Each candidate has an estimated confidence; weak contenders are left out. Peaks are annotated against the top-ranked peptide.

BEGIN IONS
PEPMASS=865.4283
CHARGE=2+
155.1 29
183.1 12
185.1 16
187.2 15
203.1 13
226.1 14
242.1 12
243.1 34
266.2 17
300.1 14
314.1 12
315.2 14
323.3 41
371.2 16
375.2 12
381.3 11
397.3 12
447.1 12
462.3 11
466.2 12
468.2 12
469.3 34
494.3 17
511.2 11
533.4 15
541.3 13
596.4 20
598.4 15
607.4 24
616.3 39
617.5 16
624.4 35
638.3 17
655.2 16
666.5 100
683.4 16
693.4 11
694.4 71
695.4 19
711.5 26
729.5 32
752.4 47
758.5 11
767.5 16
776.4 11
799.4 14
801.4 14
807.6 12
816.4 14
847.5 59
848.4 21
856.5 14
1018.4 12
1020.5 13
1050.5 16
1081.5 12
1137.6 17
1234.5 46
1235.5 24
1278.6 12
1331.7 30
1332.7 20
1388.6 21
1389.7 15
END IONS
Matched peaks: no assignments
First choice: unknown

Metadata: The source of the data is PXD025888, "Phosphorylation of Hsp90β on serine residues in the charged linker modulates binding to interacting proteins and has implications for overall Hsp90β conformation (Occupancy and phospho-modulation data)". The biological material was derived from Homo sapiens. Instrument for these spectra: Orbitrap Fusion. Expect fragment mass errors of up to 0.5 m/z.